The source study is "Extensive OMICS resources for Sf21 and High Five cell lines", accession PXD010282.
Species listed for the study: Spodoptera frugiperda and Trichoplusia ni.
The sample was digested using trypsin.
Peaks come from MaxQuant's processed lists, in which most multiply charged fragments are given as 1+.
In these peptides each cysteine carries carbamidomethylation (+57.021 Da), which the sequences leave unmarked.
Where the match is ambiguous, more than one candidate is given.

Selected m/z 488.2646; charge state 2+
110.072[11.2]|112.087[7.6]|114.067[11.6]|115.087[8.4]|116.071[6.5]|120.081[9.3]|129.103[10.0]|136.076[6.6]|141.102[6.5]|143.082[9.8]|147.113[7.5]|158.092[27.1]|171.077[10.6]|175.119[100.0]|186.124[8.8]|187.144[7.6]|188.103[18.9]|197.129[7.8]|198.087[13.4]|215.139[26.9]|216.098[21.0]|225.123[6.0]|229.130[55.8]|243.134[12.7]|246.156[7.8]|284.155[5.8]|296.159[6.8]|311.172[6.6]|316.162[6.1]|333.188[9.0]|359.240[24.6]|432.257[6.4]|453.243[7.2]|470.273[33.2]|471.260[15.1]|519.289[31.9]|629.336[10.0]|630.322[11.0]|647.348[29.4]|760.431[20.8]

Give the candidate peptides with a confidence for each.
NTLQSVTGR [near certain]

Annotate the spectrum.
- y1, 175.119
- y5, 519.289
- y6, 647.348
- y1-NH3, 158.092
- int TL, 215.139
- b2, 216.098
- y7, 760.431
- a2, 188.103
- b2-H2O, 198.087
- y6-NH3, 630.322
- y6-H2O, 629.336
- y3, 333.188
- int TL-H2O, 197.129
- immonium R-NH3, 112.087
- int TL-CO, 187.144
- b3-H2O, 311.172
- y4, 432.257
- y3-NH3, 316.162

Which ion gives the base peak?
The signal at m/z 175.119 corresponds to y1, namely the last residue (R), charge 1+.

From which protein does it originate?
SFRICE_019285 (SFRICE_019285, A0A2H1WYU1, Spodoptera frugiperda), residues 265 to 273; it is shared, with other genes numbering 1.

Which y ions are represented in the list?
y1, y3, y4, y5, y6 and y7.